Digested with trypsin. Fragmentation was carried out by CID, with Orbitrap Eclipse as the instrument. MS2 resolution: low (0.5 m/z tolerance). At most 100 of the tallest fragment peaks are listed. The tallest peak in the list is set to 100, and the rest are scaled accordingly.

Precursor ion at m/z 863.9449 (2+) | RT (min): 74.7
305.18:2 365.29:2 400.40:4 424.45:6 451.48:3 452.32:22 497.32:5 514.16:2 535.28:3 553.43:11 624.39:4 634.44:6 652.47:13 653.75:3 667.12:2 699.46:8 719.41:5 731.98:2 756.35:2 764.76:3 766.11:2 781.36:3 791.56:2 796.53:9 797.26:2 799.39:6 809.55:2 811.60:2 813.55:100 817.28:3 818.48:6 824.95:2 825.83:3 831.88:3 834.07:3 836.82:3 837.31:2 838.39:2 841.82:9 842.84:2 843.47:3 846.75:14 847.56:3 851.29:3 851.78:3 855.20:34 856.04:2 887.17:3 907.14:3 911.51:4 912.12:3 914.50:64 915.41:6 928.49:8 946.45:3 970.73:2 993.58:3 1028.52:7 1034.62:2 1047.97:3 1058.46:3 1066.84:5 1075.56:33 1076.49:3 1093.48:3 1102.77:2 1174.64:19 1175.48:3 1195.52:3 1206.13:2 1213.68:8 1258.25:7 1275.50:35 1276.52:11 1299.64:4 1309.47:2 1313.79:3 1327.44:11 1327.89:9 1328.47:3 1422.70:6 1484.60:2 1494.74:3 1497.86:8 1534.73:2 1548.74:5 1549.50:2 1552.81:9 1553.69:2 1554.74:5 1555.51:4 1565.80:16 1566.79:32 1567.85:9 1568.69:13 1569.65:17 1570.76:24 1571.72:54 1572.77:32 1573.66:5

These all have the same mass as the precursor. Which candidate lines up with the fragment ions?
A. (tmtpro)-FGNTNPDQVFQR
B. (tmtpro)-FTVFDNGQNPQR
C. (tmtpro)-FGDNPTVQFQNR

Option: B; peptide: (tmtpro)-FTVFDNGQNPQR.

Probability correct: 0.99
Labelled peaks: 400.40 -> y3 | 424.45 -> a1 | 452.32 -> b1 | 497.32 -> y4-NH3 | 553.43 -> b2 | 634.44 -> b3-H2O | 652.47 -> b3 | 699.46 -> y6 | 796.53 -> y7-NH3 | 813.55 -> y7 | 855.20 -> p-H2O++ | 911.51 -> y8-NH3 | 914.50 -> b5 | 915.41 -> b5 13C | 928.49 -> y8 | 1028.52 -> b6 | 1075.56 -> y9 | 1076.49 -> y9 13C | 1174.64 -> y10 | 1175.48 -> y10 13C | 1213.68 -> b8 | 1275.50 -> y11 | 1276.52 -> y11 13C | 1327.89 -> b9 | 1534.73 -> b11-H2O | 1552.81 -> b11 | 1553.69 -> b11 13C